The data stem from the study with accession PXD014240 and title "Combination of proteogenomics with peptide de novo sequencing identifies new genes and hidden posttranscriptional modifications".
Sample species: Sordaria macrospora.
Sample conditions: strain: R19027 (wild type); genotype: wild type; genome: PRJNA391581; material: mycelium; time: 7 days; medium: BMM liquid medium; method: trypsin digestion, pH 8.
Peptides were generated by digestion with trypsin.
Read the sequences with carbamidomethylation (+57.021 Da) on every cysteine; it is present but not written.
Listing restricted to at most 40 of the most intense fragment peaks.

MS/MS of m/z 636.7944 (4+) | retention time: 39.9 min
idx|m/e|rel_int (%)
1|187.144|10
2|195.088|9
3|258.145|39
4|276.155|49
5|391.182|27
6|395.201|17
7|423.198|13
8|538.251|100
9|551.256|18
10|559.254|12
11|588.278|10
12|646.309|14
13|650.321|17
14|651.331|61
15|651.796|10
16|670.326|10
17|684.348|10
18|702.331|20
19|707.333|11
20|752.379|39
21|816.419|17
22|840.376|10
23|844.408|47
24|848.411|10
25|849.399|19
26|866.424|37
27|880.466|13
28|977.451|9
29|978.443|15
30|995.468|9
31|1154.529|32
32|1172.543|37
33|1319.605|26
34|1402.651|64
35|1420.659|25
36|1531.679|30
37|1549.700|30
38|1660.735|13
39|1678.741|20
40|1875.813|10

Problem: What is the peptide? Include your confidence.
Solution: {"IDGHQVGHPSGSFTEENTIFDEK": 0.99}

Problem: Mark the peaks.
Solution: 195.088 GH internal | 258.145 a3 | 276.155 y2 | 391.182 y3 | 395.201 a4 | 423.198 b4 | 538.251 y4 | 551.256 b5 | 650.321 b6 | 651.331 y5 | 651.796 b13-NH3^2 | 752.379 y6 | 844.408 b8 | 848.411 y7-H2O | 849.399 y7-NH3 | 866.424 y7 | 977.451 y8-H2O | 978.443 y8-NH3 | 995.468 y8 | 1154.529 b12-H2O | 1172.543 b12 | 1319.605 b13 | 1402.651 b14-H2O | 1420.659 b14 | 1531.679 b15-H2O | 1549.700 b15 | 1660.735 b16-H2O | 1678.741 b16 | 1875.813 b18-H2O